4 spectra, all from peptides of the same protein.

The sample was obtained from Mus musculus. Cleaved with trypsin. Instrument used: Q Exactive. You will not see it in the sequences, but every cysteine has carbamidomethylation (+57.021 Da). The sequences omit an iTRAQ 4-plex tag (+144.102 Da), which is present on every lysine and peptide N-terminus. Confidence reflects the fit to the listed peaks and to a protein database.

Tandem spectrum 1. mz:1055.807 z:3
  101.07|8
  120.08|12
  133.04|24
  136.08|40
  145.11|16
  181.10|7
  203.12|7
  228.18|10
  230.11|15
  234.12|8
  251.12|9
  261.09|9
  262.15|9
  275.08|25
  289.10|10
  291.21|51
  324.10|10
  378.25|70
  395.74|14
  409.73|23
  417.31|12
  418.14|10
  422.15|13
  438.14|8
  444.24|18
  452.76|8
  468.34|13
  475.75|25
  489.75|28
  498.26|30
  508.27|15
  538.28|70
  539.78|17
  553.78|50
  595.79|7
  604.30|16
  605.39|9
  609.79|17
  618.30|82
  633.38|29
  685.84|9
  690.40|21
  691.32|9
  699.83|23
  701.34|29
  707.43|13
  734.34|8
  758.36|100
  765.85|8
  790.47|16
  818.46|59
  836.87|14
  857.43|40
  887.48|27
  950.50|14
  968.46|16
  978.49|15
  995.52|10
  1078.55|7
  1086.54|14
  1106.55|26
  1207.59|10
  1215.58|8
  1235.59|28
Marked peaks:
m/z 758.36: y5
m/z 618.30: b8^2+
m/z 538.28: y3
m/z 378.25: y2
m/z 818.46: b5
m/z 291.21: y1
m/z 553.78: b7^2+
m/z 136.08: immonium Y
m/z 857.43: y6
m/z 701.34: y4
m/z 633.38: b3
m/z 1235.59: b8
m/z 489.75: b6^2+
m/z 1106.55: b7
m/z 275.08: int CN
m/z 133.04: immonium C(cam)
m/z 699.83: b9^2+
m/z 409.73: b5^2+
m/z 690.40: b4
m/z 609.79: b8-17^2+
m/z 145.11: tag ion
m/z 968.46: y7-17
m/z 790.47: a5
m/z 230.11: int TQ
m/z 978.49: b6
m/z 1086.54: y8
m/z 836.87: b11^2+
m/z 950.50: a6
m/z 422.15: int CNF
m/z 417.31: b1
m/z 120.08: immonium F
m/z 289.10: int QC
m/z 1207.59: a8
m/z 324.10: int YC
m/z 418.14: int CQE
m/z 261.09: int ME
m/z 691.32: b9-17^2+
m/z 605.39: a3
m/z 101.07: immonium Q
m/z 1215.58: y9
m/z 438.14: int YCN
m/z 1078.55: a7
Hits: {"KSEGQCQEYCNFMETQVGYCSK": "99%"}

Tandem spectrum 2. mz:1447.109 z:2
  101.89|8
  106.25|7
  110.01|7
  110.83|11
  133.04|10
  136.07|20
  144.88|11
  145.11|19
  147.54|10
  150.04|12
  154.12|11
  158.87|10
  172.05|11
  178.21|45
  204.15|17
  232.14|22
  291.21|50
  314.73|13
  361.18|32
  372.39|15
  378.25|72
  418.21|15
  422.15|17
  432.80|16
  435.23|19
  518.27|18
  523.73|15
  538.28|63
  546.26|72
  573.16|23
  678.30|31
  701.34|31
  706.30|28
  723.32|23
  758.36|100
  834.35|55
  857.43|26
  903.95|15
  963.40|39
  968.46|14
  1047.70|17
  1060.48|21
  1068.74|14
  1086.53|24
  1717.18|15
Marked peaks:
m/z 758.36: y5
m/z 546.26: b4
m/z 378.25: y2
m/z 538.28: y3
m/z 834.35: b6
m/z 291.21: y1
m/z 963.40: b7
m/z 361.18: b2
m/z 701.34: y4
m/z 678.30: a5
m/z 706.30: b5
m/z 857.43: y6
m/z 1086.53: y8
m/z 232.14: b1
m/z 136.07: immonium Y
m/z 145.11: tag ion
m/z 518.27: a4
m/z 204.15: a1
m/z 422.15: int CNF
m/z 418.21: b3
m/z 968.46: y7-17
m/z 133.04: immonium C(cam)
Hits: {"SEGQCQEYCNFMETQVGYCSK": "99%"}

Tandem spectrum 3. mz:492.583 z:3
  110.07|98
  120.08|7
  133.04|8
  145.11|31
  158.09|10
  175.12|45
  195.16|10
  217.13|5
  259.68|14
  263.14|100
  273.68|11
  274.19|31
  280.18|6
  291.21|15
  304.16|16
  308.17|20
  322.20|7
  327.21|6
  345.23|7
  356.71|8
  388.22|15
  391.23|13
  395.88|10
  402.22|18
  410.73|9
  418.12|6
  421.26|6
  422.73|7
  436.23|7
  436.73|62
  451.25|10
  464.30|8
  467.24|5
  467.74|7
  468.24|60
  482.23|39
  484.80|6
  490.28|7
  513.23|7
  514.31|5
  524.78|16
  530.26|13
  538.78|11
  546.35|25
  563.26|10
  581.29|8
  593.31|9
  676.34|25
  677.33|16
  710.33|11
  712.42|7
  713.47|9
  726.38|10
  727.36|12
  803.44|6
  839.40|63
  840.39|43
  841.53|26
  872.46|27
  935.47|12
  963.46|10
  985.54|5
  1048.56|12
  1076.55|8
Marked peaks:
m/z 263.14: y2
m/z 110.07: immonium H
m/z 482.23: b5^2+
m/z 145.11: tag ion
m/z 546.35: b2
m/z 402.22: b4^2+
m/z 935.47: a5
m/z 1048.56: a6
m/z 273.68: b2^2+
m/z 538.78: b6^2+
m/z 963.46: b5
m/z 1076.55: b6
m/z 133.04: immonium C(cam)
m/z 120.08: immonium F
m/z 322.20: b3^2+
m/z 418.12: int PCC
m/z 803.44: b4
Hits: {"KEPCCLHPF": "99%"}

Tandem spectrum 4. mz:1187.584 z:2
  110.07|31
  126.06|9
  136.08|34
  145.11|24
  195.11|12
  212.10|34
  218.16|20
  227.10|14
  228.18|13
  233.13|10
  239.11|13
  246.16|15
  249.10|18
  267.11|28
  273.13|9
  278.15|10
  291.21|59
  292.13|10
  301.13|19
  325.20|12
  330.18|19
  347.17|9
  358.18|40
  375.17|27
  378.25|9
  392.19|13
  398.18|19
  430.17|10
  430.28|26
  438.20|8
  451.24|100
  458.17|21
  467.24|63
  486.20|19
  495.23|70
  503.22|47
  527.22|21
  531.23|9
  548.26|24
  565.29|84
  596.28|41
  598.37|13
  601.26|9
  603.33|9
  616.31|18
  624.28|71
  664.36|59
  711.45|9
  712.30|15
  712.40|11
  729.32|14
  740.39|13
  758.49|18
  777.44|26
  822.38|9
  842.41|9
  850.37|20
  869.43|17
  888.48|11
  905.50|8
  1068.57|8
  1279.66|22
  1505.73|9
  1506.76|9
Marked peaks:
m/z 451.24: y2
m/z 565.29: y3
m/z 624.28: int PPYHE
m/z 495.23: int PPYH
m/z 291.21: y1
m/z 664.36: y4
m/z 503.22: int PNYQ
m/z 358.18: int PPY
m/z 136.08: immonium Y
m/z 110.07: immonium H
m/z 375.17: int PNY
m/z 777.44: y5
m/z 145.11: tag ion
m/z 548.26: b8^2+
m/z 1279.66: y9
m/z 527.22: int PYHE
m/z 218.16: a1
m/z 398.18: int PYH
m/z 616.31: int PNYQI
m/z 869.43: b6
m/z 246.16: b1
m/z 729.32: int PEPNYQ
m/z 740.39: b5
m/z 325.20: b2-18
m/z 888.48: y6-17
m/z 712.40: a5
m/z 430.17: int YHE
m/z 603.33: b4
m/z 601.26: int PEPNY
m/z 905.50: y6
m/z 438.20: int PEPN
m/z 1068.57: y7
Hits: {"TPPYHEPEPNYQIVNCK": "99%"}

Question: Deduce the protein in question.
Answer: Sperm-associated antigen 11B (Spag11b, Q3UW43).

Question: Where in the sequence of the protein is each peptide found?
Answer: TPPYHEPEPNYQIVNCK (65-81), KSEGQCQEYCNFMETQVGYCSK (82-103), SEGQCQEYCNFMETQVGYCSK (83-103), KEPCCLHPF (105-113).

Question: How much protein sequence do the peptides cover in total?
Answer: 48 of 113 residues, which is 42%.